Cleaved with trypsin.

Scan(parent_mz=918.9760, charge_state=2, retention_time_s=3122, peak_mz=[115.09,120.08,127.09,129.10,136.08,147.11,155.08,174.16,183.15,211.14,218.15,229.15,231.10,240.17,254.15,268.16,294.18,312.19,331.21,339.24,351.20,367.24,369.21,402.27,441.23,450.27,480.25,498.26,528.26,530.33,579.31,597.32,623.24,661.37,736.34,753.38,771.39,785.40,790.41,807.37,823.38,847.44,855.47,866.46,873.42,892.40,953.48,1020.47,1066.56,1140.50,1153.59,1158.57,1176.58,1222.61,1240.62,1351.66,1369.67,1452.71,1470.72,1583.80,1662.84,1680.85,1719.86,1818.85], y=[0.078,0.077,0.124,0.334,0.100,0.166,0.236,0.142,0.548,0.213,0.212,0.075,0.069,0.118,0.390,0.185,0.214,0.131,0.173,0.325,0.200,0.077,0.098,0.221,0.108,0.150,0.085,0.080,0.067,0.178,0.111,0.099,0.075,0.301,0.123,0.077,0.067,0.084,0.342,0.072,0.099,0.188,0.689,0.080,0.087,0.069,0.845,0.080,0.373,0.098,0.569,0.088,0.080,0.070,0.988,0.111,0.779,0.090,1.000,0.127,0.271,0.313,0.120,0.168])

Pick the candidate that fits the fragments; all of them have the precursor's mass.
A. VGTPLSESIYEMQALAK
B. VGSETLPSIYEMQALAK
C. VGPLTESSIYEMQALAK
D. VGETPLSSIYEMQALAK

It's C: VGPLTESSIYEMQALAK.

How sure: 99%
Peak annotations:
* 127.09 = internal-GP-CO
* 129.10 = a2
* 136.08 = imm. Y
* 147.11 = y1
* 155.08 = internal-GP
* 211.14 = internal-PL
* 218.15 = y2
* 231.10 = internal-TE
* 254.15 = b3
* 268.16 = internal-GPL
* 294.18 = internal-PLT-H2O
* 312.19 = internal-PLT
* 339.24 = a4
* 367.24 = b4
* 369.21 = internal-GPLT
* 402.27 = y4
* 441.23 = internal-PLTE
* 450.27 = b5-H2O
* 528.26 = internal-PLTES
* 530.33 = y5
* 661.37 = y6
* 753.38 = b8-H2O
* 771.39 = b8
* 790.41 = y7
* 866.46 = b9-H2O
* 953.48 = y8
* 1066.56 = y9
* 1153.59 = y10
* 1158.57 = b11-H2O
* 1176.58 = b11
* 1222.61 = y11-H2O
* 1240.62 = y11
* 1351.66 = y12-H2O
* 1369.67 = y12
* 1452.71 = y13-H2O
* 1470.72 = y13
* 1583.80 = y14
* 1662.84 = y15-H2O
* 1680.85 = y15
* 1719.86 = y16-H2O